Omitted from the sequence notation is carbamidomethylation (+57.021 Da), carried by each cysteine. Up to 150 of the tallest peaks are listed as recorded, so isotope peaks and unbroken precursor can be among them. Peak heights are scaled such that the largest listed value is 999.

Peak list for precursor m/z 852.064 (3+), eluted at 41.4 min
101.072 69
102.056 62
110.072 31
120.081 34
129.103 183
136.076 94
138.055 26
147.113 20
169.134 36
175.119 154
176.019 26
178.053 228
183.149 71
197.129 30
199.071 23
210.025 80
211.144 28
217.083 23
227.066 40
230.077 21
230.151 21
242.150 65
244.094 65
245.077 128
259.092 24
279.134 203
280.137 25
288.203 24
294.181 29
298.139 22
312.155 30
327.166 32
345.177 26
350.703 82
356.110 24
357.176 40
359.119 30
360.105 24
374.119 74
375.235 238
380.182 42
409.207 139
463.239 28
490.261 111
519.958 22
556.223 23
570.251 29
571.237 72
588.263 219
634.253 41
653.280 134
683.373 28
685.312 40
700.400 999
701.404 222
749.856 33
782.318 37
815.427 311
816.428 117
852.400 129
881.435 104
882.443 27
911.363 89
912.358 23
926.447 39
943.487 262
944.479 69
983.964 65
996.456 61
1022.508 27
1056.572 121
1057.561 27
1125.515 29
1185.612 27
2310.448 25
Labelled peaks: y1+ +R (175.119), y2+ +I (288.203), y3+ +S (375.235), y4+ +D (490.261), y6+ +PI (700.400), y6++ (350.703), y7+ +D (815.427), y8+ +Q (943.487), y9+ +L (1056.572), y10+ +E (1185.612), y17++ (983.964), b2+ +TK (230.151), b3+ +D (345.177), b5+ +NE (588.263), b6+ +P (685.312), b8+ +PV (881.435), b9+ +D (996.456), b10+ +E (1125.515), y6-NH3+ (683.373), y8-H2O++ (463.239), b3-H2O+ (327.166), b5-H2O+ (570.251), b5-NH3+ (571.237), internal PV-CO (169.134), internal PI-CO (183.149), internal PV (197.129), internal PI (211.144), internal DE-CO (217.083), internal DE-H2O (227.066), internal DN (230.077), internal LQ (242.150), internal NE (244.094), internal DE (245.077), internal EE (259.092), internal PPV (294.181), internal PVD (312.155), internal EDE-H2O (356.110), internal LQD (357.176), internal DNE (359.119), internal DED (360.105), internal EDE (374.119), internal PPVD (409.207), internal PVDED (556.223), internal PPVDED (653.280), Q immonium (101.072), E immonium (102.056), y6+ isotope (701.404), y7+ isotope (816.428), b8+ isotope (882.443)
Peptide candidates:
- TKDNEPPVDEDEELQDPIDSIR | confident
PTMs: none
Intensity explained: 74%
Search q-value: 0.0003
Observed mass: 2553.170 Da
Order not shown by the fragments: T1-K2, N4-E5, P7-V8, D11-E12, P17-I18

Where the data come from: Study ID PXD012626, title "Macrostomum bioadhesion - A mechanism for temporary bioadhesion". Sample organism: Macrostomum lignano. Sample conditions: strain: DV1; material: tail tissue; extract: deglycosylated. The peptides result from digestion with trypsin. Setup: Q Exactive, HCD.